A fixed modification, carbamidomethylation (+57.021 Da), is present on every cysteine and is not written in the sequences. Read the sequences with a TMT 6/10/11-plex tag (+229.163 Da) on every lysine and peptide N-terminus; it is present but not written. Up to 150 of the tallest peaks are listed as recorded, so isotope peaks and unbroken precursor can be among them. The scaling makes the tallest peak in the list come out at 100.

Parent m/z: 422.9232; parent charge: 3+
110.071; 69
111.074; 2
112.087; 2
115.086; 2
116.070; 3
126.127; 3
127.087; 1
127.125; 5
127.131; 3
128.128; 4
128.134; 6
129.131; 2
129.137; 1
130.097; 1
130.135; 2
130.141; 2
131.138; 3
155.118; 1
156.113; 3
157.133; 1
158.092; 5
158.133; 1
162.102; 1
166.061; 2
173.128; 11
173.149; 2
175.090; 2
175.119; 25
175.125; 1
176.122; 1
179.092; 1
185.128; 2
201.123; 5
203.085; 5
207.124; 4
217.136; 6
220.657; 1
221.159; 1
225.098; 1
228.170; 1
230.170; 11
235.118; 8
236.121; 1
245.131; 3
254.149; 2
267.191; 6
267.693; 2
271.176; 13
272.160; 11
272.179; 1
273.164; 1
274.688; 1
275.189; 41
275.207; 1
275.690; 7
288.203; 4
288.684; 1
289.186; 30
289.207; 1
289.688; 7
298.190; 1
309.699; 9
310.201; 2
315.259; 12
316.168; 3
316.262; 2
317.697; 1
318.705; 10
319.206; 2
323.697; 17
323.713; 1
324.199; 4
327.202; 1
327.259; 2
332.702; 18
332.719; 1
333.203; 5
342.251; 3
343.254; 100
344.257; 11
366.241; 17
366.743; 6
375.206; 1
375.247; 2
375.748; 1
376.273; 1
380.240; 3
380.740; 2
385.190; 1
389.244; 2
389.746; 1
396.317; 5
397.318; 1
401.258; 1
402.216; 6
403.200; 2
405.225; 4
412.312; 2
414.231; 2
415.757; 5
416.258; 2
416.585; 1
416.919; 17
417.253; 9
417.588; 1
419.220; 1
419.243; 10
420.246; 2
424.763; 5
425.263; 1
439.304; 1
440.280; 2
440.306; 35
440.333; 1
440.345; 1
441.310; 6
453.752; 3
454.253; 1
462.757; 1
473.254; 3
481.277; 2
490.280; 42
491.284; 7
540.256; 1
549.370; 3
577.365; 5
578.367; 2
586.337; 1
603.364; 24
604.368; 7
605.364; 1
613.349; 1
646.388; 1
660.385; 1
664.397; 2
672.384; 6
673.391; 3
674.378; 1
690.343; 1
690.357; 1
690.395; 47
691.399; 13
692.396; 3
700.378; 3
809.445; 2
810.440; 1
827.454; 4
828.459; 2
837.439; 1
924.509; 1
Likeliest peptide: LPHSLAMIR (prob. 99%)
PTMs: only the fixed ones; Formula: C54[13C]4H100N15[15N]O13S; Calculated mass: 1265.7481 Da; Explained intensity: 82%; Cleavages seen: 8 of 8; Protein's organism: Mus musculus; Observed mass: 1265.748 Da; Stretches of unproven order: none
Peak labels: b1 (343.254), immonium H (110.071), y6 (690.395), y4 (490.280), b2 (440.306), b3 2+ (289.186), y1 (175.119), y5 (603.364), b4 2+ (332.702), b4-H2O 2+ (323.697), precursor-H2O 3+ (416.919), y2-NH3 (271.176), y6 isotope (691.399), a1 (315.259), tag ion (230.170), int. SLA (272.160), int. SL-CO (173.128), b1 isotope (344.257), y3 (419.243), precursor-H2O 3+ isotope (417.253), int. PH (235.118), y4 isotope (491.284), y5 isotope (604.368), b3 2+ isotope (289.688), b2 isotope (441.310), y6-H2O (672.384), y3-NH3 (402.216), tag reporter (128.134), int. MI-CO (217.136), b4 2+ isotope (333.203), b3 (577.365), tag reporter (127.125), y1-NH3 (158.092), int. SL (201.123), int. AM (203.085), b6 2+ (424.763), b6-H2O 2+ (415.757), y7 (827.454), tag reporter (128.128), y2 (288.203), b4-H2O 2+ isotope (324.199), int. PH-CO (207.124), y7-H2O 2+ (405.225), tag reporter (126.127), tag reporter (127.131), tag reporter (131.138), b5-H2O 2+ (380.240), a3 (549.370), int. LAM (316.168), y4-NH3 (473.254), y8-H2O 2+ (453.752), y6-H2O isotope (673.391), y6 2nd isotope (692.396), int. MI (245.131), b5 2+ (389.244), y7 2+ (414.231), tag reporter (130.141), tag reporter (130.135), b5-H2O 2+ isotope (380.740), immonium H isotope (111.074), int. AM-CO (175.090), int. SLAM (403.200), tag reporter (129.131), b6-H2O 2+ isotope (416.258), y7 isotope (828.459), y7-H2O (809.445), a2 (412.312), b4 (664.397), b3 isotope (578.367), int. LA (185.128), immonium R-NH3 (112.087), y3 isotope (420.246), a1 isotope (316.262), int. SLA-H2O (254.149), b7-H2O 2+ (481.277), precursor-H2O 3+ 2nd isotope (417.588), y5-NH3 (586.337), int. LA-CO (157.133), tag reporter (129.137), b5 2+ isotope (389.746), b4-H2O (646.388), y2-NH3 isotope (272.179), int. SLA isotope (273.164), y8 (924.509), int. PH isotope (236.121), y2 isotope (289.207), b6 2+ isotope (425.263), y8 2+ (462.757), y1 isotope (176.122), y8-H2O 2+ isotope (454.253), int. HS (225.098)

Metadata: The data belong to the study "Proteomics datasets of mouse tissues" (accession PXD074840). Sample organism: Mus musculus. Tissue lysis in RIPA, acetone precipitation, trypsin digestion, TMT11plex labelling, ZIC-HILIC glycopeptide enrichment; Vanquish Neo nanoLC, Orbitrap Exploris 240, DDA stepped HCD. The enzyme used for digestion was trypsin. The instrument was Orbitrap Exploris 240, and the fragmentation method was HCD.